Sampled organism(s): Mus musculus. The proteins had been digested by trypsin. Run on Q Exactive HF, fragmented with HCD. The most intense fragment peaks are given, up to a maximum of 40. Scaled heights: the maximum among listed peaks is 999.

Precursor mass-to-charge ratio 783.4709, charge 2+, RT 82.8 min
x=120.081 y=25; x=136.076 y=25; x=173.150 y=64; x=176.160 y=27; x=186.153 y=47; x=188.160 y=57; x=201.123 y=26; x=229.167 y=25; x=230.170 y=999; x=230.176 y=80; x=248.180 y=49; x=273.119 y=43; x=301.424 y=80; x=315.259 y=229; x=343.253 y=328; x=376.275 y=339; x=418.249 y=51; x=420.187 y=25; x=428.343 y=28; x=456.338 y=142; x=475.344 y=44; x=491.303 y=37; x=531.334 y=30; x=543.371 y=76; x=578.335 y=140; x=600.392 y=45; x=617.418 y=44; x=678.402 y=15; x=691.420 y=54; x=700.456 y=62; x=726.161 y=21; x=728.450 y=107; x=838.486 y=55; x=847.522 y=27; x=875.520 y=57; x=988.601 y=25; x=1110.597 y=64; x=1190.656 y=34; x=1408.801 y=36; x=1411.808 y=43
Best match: (+229.16)-IISGQFLSDK(+229.16)
Certainty: almost certain
Could also be: n/a
PTMs: a TMT 6/10/11-plex tag on the N-terminus and a TMT 6/10/11-plex tag on K10
Formula: C66[13C]8H122N14[15N]2O20
Calculated mass: 1564.9230 Da
Precursor mass error: +2.7 ppm
Intensity explained: 80%
Bond coverage: 9 of 9
Neutral mass: 1564.927 Da
Matched peaks:
x=120.081 y=25 "immonium F"; x=136.076 y=25 "?"; x=173.150 y=64 "?"; x=176.160 y=27 "?"; x=186.153 y=47 "?"; x=188.160 y=57 "?"; x=201.123 y=26 "int(IS)"; x=229.167 y=25 "?"; x=230.170 y=999 "cleaved tag"; x=230.176 y=80 "?"; x=248.180 y=49 "?"; x=273.119 y=43 "int(SGQ)"; x=301.424 y=80 "?"; x=315.259 y=229 "a1+"; x=343.253 y=328 "b1+"; x=376.275 y=339 "y1+"; x=418.249 y=51 "?"; x=420.187 y=25 "int(SGQF)"; x=428.343 y=28 "a2+"; x=456.338 y=142 "b2+"; x=475.344 y=44 "?"; x=491.303 y=37 "y2+"; x=531.334 y=30 "?"; x=543.371 y=76 "b3+"; x=578.335 y=140 "y3+"; x=600.392 y=45 "b4+"; x=617.418 y=44 "?"; x=678.402 y=15 "?"; x=691.420 y=54 "y4+"; x=700.456 y=62 "a5+"; x=726.161 y=21 "?"; x=728.450 y=107 "b5+"; x=838.486 y=55 "y5+"; x=847.522 y=27 "a6+"; x=875.520 y=57 "b6+"; x=988.601 y=25 "b7+"; x=1110.597 y=64 "y8+"; x=1190.656 y=34 "b9+"; x=1408.801 y=36 "?"; x=1411.808 y=43 "?"